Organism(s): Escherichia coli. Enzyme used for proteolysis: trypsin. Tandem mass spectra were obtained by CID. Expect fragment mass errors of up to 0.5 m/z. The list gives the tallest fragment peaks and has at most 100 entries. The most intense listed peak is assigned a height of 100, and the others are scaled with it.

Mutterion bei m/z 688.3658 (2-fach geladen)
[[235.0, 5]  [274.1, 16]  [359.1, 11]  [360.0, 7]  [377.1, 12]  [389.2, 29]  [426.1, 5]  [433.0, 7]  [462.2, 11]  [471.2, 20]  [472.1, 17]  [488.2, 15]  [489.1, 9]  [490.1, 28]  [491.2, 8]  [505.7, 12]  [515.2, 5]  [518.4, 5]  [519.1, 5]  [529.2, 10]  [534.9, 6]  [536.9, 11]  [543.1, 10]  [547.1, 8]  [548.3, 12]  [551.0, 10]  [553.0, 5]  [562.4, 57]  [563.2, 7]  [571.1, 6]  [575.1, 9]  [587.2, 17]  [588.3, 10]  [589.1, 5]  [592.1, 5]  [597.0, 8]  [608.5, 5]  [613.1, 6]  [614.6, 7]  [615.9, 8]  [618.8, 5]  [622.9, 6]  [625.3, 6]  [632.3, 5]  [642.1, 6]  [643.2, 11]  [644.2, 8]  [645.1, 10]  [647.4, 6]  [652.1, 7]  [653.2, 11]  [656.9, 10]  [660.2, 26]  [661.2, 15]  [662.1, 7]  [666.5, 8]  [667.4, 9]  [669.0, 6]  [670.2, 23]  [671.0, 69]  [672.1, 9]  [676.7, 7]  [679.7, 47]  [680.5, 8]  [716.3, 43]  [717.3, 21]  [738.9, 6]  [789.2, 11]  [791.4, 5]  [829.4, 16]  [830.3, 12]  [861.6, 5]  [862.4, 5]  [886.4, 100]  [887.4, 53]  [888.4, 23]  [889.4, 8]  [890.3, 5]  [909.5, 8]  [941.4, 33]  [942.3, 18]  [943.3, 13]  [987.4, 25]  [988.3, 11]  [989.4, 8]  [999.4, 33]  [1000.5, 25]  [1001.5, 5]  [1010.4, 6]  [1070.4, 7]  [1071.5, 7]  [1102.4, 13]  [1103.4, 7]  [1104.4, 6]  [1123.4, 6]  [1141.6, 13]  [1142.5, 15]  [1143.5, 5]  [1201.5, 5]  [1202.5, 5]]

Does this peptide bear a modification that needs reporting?
Yes, record oxidation on M2.

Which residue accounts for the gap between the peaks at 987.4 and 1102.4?
With a residue mass of 115.0, aspartate (D) matches the gap of 115.0.

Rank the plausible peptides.
SM(+15.99)AALGIEVVDVR
Confidence: 99%

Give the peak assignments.
* 886.4 = y8
* 562.4 = y11-H2O++
* 887.4 = y8 M+1
* 679.7 = precursor-H2O++
* 716.3 = y6
* 999.4 = y9
* 389.2 = y3
* 490.1 = b5
* 660.2 = b7
* 987.4 = b10
* 1000.5 = y9 M+1
* 717.3 = y6 M+1
* 587.2 = y5
* 274.1 = y2
* 829.4 = y7
* 488.2 = y4
* 661.2 = b7 M+1
* 1141.6 = y11
* 1102.4 = b11
* 377.1 = b4
* 462.2 = a5
* 359.1 = b4-H2O or y6++
* 789.2 = b8
* 988.3 = b10 M+1
* 529.2 = b6-H2O
* 547.1 = b6
* 491.2 = b5 M+1
* 1103.4 = b11 M+1
* 1201.5 = b12
* 235.0 = b2
* 632.3 = a7

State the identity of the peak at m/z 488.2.
m/z 488.2 is assigned as y4, that is, the last 4 residues (VDVR), charge 1+.

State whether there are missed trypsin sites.
No.